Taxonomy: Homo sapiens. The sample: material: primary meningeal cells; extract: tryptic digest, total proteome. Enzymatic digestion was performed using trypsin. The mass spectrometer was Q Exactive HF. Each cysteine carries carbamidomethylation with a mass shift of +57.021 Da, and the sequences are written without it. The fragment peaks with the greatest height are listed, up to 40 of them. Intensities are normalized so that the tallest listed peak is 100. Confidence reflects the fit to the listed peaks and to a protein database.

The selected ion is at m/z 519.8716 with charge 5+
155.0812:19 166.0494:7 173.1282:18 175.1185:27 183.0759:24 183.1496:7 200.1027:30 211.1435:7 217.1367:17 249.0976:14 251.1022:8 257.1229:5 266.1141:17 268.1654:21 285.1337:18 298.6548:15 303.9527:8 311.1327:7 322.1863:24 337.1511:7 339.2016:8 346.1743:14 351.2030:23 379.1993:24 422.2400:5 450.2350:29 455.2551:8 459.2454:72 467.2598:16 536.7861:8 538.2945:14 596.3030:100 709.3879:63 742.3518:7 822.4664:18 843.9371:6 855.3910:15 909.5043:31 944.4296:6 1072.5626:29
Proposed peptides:
- AQGPLAMLQHFDTIYSILHHFR - very high
Chemical formula: C120H179N33O30S
Theoretical neutral mass: 2594.3216 Da
Precursor error: -0.0 ppm
Intensity explained: 76%
Cleavages seen: 12 of 21
Source protein: Condensin complex subunit 1 (NCAPD2, Q15021)
Protein positions: 50-71
Species: Homo sapiens
Neutral mass: 2594.322 Da
Residues the ladder does not order: A1-Q2, P4-L5, M7-I14
Peak annotations: 155.0812 [int(GP)] | 175.1185 [y1] | 183.0759 [b2-NH3] | 183.1496 [int(PL-CO)] | 200.1027 [b2] | 211.1435 [int(PL)] | 251.1022 [int(YS)] | 257.1229 [b3] | 268.1654 [int(GPL)] | 285.1337 [int(HF)] | 298.6548 [y4²⁺] | 322.1863 [y2] | 337.1511 [b4-NH3] | 339.2016 [int(GPLA)] | 450.2350 [b5-NH3] | 455.2551 [y7²⁺] | 459.2454 [y3] | 467.2598 [b5] | 536.7861 [y8²⁺] | 538.2945 [b6] | 596.3030 [y4] | 709.3879 [y5] | 822.4664 [y6] | 909.5043 [y7] | 1072.5626 [y8]